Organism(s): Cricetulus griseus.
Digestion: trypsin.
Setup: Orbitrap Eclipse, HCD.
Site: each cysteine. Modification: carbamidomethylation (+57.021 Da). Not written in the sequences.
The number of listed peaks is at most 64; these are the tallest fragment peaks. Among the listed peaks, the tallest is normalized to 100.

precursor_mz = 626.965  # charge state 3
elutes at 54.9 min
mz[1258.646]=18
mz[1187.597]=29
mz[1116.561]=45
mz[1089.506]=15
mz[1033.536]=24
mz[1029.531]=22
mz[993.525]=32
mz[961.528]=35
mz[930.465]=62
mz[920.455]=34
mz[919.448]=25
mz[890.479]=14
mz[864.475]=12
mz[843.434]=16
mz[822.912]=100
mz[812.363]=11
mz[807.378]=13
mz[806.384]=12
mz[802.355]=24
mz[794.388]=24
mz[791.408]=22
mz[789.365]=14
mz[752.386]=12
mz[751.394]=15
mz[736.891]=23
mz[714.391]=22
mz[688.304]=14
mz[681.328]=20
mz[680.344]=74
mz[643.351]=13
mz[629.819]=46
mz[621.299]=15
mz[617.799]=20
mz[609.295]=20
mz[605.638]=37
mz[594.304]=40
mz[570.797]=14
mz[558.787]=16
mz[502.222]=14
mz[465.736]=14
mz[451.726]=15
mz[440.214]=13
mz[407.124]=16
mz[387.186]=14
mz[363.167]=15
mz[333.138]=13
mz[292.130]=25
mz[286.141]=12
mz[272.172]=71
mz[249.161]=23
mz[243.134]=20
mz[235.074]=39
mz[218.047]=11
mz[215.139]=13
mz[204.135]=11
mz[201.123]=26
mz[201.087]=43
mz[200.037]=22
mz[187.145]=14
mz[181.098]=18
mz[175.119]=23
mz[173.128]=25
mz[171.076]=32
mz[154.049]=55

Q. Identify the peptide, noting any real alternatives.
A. SM(ox)GDITAASVSEANKEPR
Assignment confidence: 0.99

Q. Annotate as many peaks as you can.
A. 175.119 -> y1 | 272.172 -> y2 | 643.351 -> y5 | 714.391 -> y6 | 843.434 -> y7 | 930.465 -> y8 | 465.736 -> y8 2+ | 1029.531 -> y9 | 1116.561 -> y10 | 558.787 -> y10 2+ | 1187.597 -> y11 | 594.304 -> y11 2+ | 1258.646 -> y12 | 629.819 -> y12 2+ | 680.344 -> y13 2+ | 736.891 -> y14 2+ | 822.912 -> y16 2+ | 235.074 -> b2 | 407.124 -> b4 | 171.076 -> b2-CH4SO | 605.638 -> parent-CH4SO 3+ | 621.299 -> parent-NH3 3+ | 187.145 -> internal IT-CO | 201.087 -> internal EA | 215.139 -> internal IT | 286.141 -> internal GDI | 387.186 -> internal GDIT